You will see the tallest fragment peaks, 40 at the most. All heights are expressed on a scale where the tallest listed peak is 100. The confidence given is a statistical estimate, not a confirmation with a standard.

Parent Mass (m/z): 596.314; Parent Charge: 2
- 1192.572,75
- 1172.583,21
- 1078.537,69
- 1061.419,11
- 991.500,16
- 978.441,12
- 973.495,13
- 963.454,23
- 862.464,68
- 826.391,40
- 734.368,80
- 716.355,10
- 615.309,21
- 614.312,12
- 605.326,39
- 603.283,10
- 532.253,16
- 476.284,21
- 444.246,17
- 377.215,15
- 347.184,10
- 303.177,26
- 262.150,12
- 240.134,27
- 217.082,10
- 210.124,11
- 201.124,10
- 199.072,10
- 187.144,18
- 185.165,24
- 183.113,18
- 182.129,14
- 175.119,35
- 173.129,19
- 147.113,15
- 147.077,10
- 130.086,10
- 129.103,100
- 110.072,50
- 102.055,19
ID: ISEKEEVTTR
Probability: 0.99
Elemental formula: C49H86N14O20
Matched intensity: 41%
Bonds covered: 8 of 9
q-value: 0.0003
From protein: Lamin-B2 (LMNB2, Q03252)
Protein positions: 78-87
Species: Homo sapiens
Measured neutral mass: 1190.613 Da
Order not fixed by the main ion series: none
Matched peaks:
734.368,y6
1078.537,y9
862.464,y7
605.326,y5
175.119,y1
476.284,y4
102.055,imm(E)
173.129,a2
183.113,b2-H2O
991.500,y8
377.215,y3
973.495,y8-H2O
201.124,b2

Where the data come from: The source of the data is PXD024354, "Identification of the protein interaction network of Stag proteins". The sample comes from Homo sapiens. Sample conditions: strain: HCT116 RAD21-mAID-mClover OsTIR1; material: chromatin-bound protein immunoprecipitate. The digestion used trypsin. The measurements were made on Q Exactive. Processing: isotope clusters collapsed and converted to charge 1; other peaks left as measured.